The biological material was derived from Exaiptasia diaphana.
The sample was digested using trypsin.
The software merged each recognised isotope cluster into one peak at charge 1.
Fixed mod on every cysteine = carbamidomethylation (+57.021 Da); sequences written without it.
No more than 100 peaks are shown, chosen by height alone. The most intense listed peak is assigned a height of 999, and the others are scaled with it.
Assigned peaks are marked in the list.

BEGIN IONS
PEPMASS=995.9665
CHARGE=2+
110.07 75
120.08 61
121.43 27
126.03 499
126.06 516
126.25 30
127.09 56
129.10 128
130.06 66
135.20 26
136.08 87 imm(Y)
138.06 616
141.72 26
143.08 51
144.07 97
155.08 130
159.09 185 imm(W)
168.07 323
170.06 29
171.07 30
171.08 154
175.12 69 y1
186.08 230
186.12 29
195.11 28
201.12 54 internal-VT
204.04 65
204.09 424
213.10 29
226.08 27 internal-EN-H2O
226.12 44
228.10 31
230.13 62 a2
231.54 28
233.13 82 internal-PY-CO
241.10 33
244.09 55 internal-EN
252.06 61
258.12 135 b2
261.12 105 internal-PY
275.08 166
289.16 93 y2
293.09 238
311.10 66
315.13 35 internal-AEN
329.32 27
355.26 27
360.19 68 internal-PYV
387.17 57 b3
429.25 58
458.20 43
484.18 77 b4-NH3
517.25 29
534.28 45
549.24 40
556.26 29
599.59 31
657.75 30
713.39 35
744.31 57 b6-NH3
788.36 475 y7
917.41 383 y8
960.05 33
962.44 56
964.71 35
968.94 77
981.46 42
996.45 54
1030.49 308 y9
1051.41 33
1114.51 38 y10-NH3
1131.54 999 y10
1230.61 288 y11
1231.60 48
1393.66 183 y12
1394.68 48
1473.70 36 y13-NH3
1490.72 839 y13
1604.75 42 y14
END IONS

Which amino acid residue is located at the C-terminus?
Arginine (R)

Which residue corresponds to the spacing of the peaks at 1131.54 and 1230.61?
Gap of 99.07 observed, consistent with residue mass 99.07 for valine (V).

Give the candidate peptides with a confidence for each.
  WAENPYVTIEGQNAENR 99%

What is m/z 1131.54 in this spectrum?
The signal at m/z 1131.54 is annotated y10: the last 10 residues (TIEGQNAENR), charge 1+.

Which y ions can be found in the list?
y1, y2, y7, y8, y9, y10, y11, y12, y13 and y14.

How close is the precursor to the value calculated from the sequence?
theoretical_mz=995.9663; error=+0.2 ppm.

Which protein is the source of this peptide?
Type-1 angiotensin II receptor-associated protein (A0A913XX26), residues 127 to 143.